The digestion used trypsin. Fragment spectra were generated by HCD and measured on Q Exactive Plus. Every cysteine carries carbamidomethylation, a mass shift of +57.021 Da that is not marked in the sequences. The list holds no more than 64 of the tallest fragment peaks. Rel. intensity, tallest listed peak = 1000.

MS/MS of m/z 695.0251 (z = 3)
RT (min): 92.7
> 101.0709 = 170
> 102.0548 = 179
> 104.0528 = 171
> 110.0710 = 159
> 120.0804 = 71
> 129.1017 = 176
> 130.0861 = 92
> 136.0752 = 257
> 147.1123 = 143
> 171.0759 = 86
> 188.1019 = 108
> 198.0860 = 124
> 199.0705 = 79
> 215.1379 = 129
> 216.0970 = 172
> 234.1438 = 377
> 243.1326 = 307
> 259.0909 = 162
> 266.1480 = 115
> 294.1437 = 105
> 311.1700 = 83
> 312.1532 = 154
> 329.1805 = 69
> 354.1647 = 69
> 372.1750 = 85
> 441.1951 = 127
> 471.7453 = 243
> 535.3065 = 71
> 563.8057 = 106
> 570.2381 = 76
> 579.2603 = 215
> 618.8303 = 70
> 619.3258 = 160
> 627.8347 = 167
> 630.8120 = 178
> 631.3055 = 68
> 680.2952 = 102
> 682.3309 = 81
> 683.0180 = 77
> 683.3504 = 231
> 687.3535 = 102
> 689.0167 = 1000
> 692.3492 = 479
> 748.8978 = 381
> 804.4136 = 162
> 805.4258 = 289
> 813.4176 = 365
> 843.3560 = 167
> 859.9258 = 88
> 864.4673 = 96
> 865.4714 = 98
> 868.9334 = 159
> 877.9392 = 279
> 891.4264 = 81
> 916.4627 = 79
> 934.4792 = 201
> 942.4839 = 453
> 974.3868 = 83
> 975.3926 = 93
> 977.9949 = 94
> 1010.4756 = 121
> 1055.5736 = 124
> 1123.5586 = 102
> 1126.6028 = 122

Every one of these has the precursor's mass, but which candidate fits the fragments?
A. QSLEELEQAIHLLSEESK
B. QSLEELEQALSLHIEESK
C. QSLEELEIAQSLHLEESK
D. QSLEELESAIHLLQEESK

QSLEELEQAIHLLSEESK, choice A.

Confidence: almost certain, 99%
What each peak is:
101.07 a1
102.05 Imm-E
110.07 Imm-H
129.10 y1-H2O
130.09 y1-NH3
147.11 y1
188.10 a2
198.09 b2-H2O
199.07 b2-NH3
215.14 internal LE-CO
216.10 b2
234.14 y2
243.13 internal LE
259.09 internal EE
311.17 b3-H2O
312.15 b3-NH3
329.18 b3
354.16 internal LEE-H2O
372.18 internal LEE
441.20 b4-NH3
471.75 y8²⁺
563.81 y10²⁺
570.24 b5-NH3
579.26 y5
618.83 y11-H2O²⁺
619.33 y11-NH3²⁺
627.83 y11²⁺
630.81 b11-H2O²⁺
631.31 b11-NH3²⁺
682.33 b6-H2O
683.35 y12-H2O²⁺
687.35 b12-H2O²⁺
689.02 prec-H2O³⁺
692.35 y6
748.90 y13²⁺
804.41 y14-H2O²⁺
805.43 y7
813.42 y14²⁺
868.93 y15-H2O²⁺
877.94 y15²⁺
934.48 y16²⁺
942.48 y8
977.99 y17²⁺
1010.48 b9-H2O
1055.57 y9
1123.56 b10-H2O
1126.60 y10
Probable co-eluting peptide: HQADDIYMLESEISSLTK (3+), giving y5 535.31, b6 680.30, b7 843.36, y8 864.47